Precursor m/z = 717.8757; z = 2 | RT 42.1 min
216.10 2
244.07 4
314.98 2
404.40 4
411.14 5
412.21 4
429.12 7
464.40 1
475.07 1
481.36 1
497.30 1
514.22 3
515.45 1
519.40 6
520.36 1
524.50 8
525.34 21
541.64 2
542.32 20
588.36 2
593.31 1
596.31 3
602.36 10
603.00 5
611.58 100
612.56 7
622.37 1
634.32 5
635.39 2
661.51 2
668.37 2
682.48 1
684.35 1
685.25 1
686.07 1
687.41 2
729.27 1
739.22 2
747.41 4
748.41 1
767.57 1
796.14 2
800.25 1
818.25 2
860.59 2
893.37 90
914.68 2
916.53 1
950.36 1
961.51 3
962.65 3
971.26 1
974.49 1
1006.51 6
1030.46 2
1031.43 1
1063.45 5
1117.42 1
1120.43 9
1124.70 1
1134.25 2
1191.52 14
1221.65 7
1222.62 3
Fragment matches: 893.37 y9+, 1006.51 y10+, 1063.45 y11+, 1120.43 y12+, 596.31 y13++, 429.12 b5+, 542.32 b6+, 411.14 b5-H2O+, 216.10 a2+, 514.22 a6+, 1191.52 y13+ or b13+
Putative IDs:
1. (+57.02)-SVAGGLPGAGFYGPK (tentative, 55%)

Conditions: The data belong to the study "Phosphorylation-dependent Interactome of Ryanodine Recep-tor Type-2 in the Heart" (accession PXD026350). The sample derives from Mus musculus. Sample details: material: heart ventricle lysate. Peptides were generated by digestion with trypsin. Note that the data were acquired on LTQ Orbitrap Discovery with CID fragmentation. MS2 resolution: low (0.5 m/z tolerance).